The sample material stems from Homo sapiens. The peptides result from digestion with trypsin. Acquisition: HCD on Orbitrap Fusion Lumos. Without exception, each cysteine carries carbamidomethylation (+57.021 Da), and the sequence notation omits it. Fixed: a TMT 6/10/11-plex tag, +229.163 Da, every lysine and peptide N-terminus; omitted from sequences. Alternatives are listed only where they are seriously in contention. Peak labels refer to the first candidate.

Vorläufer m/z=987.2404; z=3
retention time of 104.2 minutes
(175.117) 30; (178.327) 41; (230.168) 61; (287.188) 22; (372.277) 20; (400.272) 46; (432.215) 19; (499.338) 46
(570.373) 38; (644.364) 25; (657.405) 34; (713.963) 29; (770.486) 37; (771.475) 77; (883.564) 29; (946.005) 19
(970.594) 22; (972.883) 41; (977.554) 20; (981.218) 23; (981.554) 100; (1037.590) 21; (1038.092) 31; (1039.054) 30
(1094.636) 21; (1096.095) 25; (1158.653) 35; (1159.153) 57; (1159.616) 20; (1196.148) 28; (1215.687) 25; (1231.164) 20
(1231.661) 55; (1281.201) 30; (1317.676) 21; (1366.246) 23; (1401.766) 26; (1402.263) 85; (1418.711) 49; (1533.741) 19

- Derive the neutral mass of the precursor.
  Multiplying (m/z − 1.00728) by 3 gives a neutral mass of 2958.699 Da.

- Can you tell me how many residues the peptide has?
  Its length is 25 residues.

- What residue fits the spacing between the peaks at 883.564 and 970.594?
  The step is 87.030; serine (S) has residue mass 87.032 and matches it.

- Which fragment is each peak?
  175.117 -> y1, 432.215 -> y4, 644.364 -> y6, 1159.616 -> y11, 1317.676 -> y13, 1418.711 -> y14, 1533.741 -> y15, 946.005 -> y16++, 1039.054 -> y18++, 1231.164 -> y22++, 287.188 -> b1, 400.272 -> b2, 499.338 -> b3, 570.373 -> b4, 657.405 -> b5, 770.486 -> b6, 883.564 -> b7, 970.594 -> b8, 713.963 -> b10++, 771.475 -> b11++, 1037.590 -> b17++, 1158.653 -> b19++, 372.277 -> a2, 981.218 -> precursor-H2O+++, 981.554 -> precursor-NH3+++, 230.168 -> cleaved tag, 1038.092 -> b17++ 13C, 1159.153 -> b19++ 13C, 1231.661 -> y22++ 13C

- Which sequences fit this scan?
  - GLVASLISVKDTSATTALELVAGER, probability 0.99